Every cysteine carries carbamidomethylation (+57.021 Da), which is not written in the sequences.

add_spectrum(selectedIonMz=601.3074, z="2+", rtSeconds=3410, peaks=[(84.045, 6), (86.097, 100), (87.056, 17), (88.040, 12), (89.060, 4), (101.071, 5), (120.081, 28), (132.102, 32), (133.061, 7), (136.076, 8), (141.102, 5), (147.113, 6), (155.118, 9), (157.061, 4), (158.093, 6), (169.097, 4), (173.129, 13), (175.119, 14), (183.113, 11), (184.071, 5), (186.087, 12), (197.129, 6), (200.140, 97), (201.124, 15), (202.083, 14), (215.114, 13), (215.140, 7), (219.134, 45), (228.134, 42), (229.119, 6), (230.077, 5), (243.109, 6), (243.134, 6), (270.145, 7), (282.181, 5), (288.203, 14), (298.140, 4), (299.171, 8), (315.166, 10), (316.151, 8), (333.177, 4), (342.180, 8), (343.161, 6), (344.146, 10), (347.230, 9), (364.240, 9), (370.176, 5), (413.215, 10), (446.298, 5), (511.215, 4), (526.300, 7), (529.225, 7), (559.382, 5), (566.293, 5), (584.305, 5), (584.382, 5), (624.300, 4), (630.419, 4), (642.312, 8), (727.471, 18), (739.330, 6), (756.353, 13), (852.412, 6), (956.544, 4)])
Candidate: NIGQLDDLNSL (prob. 0.99)
Modifications: none; Elemental formula: C50H84N14O20; Backbone bonds with an ion: 7 of 10; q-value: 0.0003; Precursor neutral mass: 1200.600 Da
Labelled peaks: y1 at 132.102, y2 at 219.134, y3 at 333.177, b2 at 228.134, b4 at 413.215, b5 at 526.300, b7 at 756.353, y2-H2O at 201.124, y3-H2O at 315.166, y3-NH3 at 316.151, b6-NH3 at 624.300, b7-NH3 at 739.330, b8-NH3 at 852.412, a1 at 87.056, a2 at 200.140, int. GQ-CO at 158.093, int. NS-H2O at 184.071, int. GQ at 186.087, int. NS at 202.083, int. LD at 229.119, int. IGQ at 299.171, int. DLN at 343.161, int. LDD at 344.146, immonium Q-NH3 at 84.045, immonium L/I at 86.097, immonium D at 88.040, immonium Q at 101.071

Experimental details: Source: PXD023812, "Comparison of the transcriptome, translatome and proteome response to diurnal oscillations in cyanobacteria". Species: Synechocystis sp. PCC 6803 substr. GT-I. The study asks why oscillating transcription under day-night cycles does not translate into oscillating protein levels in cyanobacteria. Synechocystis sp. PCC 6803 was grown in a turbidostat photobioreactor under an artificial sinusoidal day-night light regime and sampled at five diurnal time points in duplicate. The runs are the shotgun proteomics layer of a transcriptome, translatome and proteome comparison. Recorded for this sample: strain: PCC 6803 substrain GT-I; material: cells; medium: BG-11; setting: turbidostat photobioreactor, artificial day-night light regime, 7% CO2. Proteins were cut into peptides with trypsin. Acquisition: HCD on Q Exactive HF.